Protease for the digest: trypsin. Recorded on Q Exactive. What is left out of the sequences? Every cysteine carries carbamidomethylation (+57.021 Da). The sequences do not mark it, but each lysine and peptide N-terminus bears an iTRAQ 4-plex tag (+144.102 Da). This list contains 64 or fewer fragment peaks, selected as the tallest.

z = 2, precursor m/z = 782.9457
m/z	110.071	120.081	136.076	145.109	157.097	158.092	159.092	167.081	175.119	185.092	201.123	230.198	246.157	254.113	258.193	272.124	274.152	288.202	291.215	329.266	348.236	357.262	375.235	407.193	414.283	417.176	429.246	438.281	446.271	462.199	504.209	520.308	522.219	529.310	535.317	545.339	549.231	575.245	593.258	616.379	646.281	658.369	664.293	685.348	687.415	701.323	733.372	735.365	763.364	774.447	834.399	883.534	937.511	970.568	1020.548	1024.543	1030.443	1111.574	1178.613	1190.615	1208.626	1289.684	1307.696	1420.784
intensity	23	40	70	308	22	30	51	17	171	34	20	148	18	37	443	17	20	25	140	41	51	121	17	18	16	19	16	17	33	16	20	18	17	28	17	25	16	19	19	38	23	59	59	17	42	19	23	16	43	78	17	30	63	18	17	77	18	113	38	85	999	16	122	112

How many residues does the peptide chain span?
Peptide length = 14 residues.

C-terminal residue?
That is arginine (R).

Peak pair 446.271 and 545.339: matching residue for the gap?
Spacing 99.068 -> valine (V), residue mass 99.068.

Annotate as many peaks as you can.
- 175.119: y1 +R
- 288.202: y2 +L
- 375.235: y3 +S
- 446.271: y4 +A
- 545.339: y5 +V
- 616.379: y6 +A
- 687.415: y7 +A
- 774.447: y8 +S
- 937.511: y9 +Y
- 1024.543: y10 +S
- 1111.574: y11 +S
- 1208.626: y12 +P
- 1307.696: y13 +V
- 258.193: b1 +L
- 357.262: b2 +V
- 1020.548: b9
- 158.092: y1-17
- 429.246: y4-17
- 1190.615: y12-18
- 1289.684: y13-18
- 230.198: a1
- 329.266: a2
- 157.097: int PS-28
- 167.081: int PS-18
- 185.092: int PS
- 201.123: int SL
- 254.113: int PSS-18
- 272.124: int PSS
- 522.219: int PSSYS
- 593.258: int PSSYSA
- 136.076: Y immonium
- 145.109: tag ion

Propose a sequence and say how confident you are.
- LVPSSYSAAVASLR, 0.99